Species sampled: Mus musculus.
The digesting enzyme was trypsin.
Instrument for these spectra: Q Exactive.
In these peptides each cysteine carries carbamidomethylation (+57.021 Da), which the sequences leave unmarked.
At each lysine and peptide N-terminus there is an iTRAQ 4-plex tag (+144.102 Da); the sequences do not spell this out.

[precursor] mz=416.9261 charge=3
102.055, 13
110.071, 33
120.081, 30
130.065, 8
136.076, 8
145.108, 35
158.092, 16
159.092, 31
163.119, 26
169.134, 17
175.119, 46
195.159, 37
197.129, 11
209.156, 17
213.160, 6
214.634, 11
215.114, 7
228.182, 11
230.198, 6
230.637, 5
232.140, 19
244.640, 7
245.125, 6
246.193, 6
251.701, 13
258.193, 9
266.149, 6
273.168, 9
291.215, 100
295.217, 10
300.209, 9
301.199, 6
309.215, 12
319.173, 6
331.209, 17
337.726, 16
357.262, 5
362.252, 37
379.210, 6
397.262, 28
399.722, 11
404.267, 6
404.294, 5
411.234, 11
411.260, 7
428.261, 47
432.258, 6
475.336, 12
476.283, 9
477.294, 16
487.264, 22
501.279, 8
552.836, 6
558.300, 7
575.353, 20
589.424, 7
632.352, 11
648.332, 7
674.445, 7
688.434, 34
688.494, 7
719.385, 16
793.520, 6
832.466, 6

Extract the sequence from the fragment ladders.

The uncharged mass of the precursor at m/z 416.9261 (3+) is 1247.756 Da.

Here is the y series, read from the C-terminus and starting from water plus a proton (19.018):
y1 175.119: +156.101 = R
y2 232.140: +57.021 = G
y3 331.209: +99.069 = V
y4 428.261: +97.052 = P
y6 632.352: +204.091 = tentatively F + G, order unknown
y7 719.385: +87.033 = S
y8 832.466: +113.081 = L/I
Gap from the last y ion to MH+: 416.30 = K(+144.10) with the terminal +144.10

What the steps support is KLS<gap 204.091>PVGR; they leave the rest open. Read L as L or I.

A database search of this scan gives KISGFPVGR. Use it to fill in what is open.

- GF: calculated 204.090, observed 204.091
The peptide's calculated mass is 1247.759 Da.

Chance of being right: 0.99
Peak annotations:
428.261  y4
175.119  y1
145.108  cleaved tag
120.081  imm F
232.140  y2
209.156  b1 2+
331.209  y3
158.092  y1-NH3
337.726  b4 2+
719.385  y7
309.215  b3 2+
214.634  y4 2+
632.352  y6
411.234  y4-NH3
300.209  b3-H2O 2+
589.424  a3
674.445  b4
411.260  b5 2+
558.300  y5-NH3
215.114  y2-NH3
832.466  y8